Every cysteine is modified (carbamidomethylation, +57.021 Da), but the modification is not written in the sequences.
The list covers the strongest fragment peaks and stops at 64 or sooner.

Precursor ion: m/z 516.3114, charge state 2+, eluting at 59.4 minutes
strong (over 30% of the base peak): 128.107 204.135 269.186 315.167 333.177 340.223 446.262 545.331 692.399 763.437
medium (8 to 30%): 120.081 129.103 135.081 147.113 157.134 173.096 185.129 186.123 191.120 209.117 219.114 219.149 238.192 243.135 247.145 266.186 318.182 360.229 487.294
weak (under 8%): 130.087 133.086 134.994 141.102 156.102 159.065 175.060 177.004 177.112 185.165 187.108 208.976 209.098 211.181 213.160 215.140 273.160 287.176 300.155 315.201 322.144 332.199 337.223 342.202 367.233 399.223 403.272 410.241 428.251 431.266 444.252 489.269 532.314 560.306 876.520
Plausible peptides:
* (ac)-IIAFVLEGK | 0.99
PTMs: acetylation on the N-terminus
Monoisotopic mass: 1030.6063 Da
Error: +1.9 ppm
Explained intensity: 88%
Cleavages seen: 8 of 8
Order not fixed by the main ion series: none
Ion assignments:
* 147.11 = y1 +K
* 204.14 = y2 +G
* 333.18 = y3 +E
* 446.26 = y4 +L
* 545.33 = y5 +V
* 692.40 = y6 +F
* 763.44 = y7 +A
* 876.52 = y8 +I
* 156.10 = b1 +(ac)-I
* 269.19 = b2 +I
* 340.22 = b3 +A
* 487.29 = b4 +F
* 129.10 = y1-H2O
* 130.09 = y1-NH3
* 186.12 = y2-H2O
* 187.11 = y2-NH3
* 315.17 = y3-H2O
* 428.25 = y4-H2O
* 128.11 = a1
* 157.13 = int. IA-CO
* 185.13 = int. IA
* 185.17 = int. VL-CO
* 191.12 = int. AF-CO
* 213.16 = int. VL
* 215.14 = int. LE-CO
* 219.11 = int. AF
* 219.15 = int. FV-CO
* 243.14 = int. LE
* 247.15 = int. FV
* 300.16 = int. LEG
* 318.18 = int. AFV
* 332.20 = int. IAF
* 342.20 = int. VLE
* 360.23 = int. FVL
* 399.22 = int. VLEG
* 431.27 = int. IAFV
* 489.27 = int. FVLE
* 120.08 = imm. F

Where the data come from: The biological source of the sample is Homo sapiens. The protein sample was treated with trypsin for digestion. Fragmentation was carried out by HCD.